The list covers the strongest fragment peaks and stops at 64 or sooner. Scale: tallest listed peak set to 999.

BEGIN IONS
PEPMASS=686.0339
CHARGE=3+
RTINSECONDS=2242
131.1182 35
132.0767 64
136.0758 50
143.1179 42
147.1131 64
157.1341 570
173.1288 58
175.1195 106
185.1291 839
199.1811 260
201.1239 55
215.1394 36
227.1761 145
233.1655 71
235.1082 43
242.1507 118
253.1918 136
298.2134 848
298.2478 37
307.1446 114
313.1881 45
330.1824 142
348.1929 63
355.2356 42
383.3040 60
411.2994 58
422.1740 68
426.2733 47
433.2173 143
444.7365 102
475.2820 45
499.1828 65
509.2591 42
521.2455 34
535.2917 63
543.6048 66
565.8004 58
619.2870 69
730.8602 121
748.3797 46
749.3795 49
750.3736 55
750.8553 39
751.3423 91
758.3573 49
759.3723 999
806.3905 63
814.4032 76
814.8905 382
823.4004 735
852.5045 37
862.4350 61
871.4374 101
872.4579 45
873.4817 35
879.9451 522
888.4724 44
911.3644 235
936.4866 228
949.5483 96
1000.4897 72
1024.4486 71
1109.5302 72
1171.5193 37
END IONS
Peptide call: ALLLQGSNEIELRGEGNSR
Assignment confidence: 99%
Modifications: none
Molecular formula: C85H146N28O31
Precursor error: +4.4 ppm
Protein match: Collagen alpha-1(I) chain (Col1a1, P11087)
Protein positions: 1376-1394
Precursor neutral mass: 2055.080 Da
Residues the ladder does not order: A1-L2, S7-E9, L12-R13, G14-E15, G16-S18
Fragment ions: 157.13 is a2 | 175.12 is y1 | 185.13 is b2 | 199.18 is LL-CO internal | 227.18 is LL internal | 242.15 is LQ internal | 298.21 is b3 | 355.24 is LLQ internal | 383.30 is a4 | 411.30 is b4 | 433.22 is y4 | 444.74 is y8(2+) | 509.26 is y9(2+) | 565.80 is y10(2+) | 619.29 is y6 | 730.86 is y13(2+) | 750.37 is y14-H2O(2+) | 750.86 is y14-NH3(2+) | 758.36 is y7-NH3 | 759.37 is y14(2+) | 814.40 is y15-H2O(2+) | 814.89 is y15-NH3(2+) | 823.40 is y15(2+) | 871.44 is y8-NH3 | 879.95 is y16(2+) | 888.47 is y8 | 936.49 is y17(2+) | 1000.49 is y9-NH3

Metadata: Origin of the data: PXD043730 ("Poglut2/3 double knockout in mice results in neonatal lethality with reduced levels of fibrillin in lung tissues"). This one is from Mus musculus. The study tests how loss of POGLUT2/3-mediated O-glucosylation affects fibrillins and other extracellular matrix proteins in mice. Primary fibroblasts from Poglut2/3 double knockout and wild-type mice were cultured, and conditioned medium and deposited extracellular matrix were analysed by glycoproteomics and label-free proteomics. Proteolysis was carried out with trypsin. These are HCD spectra acquired on Q Exactive.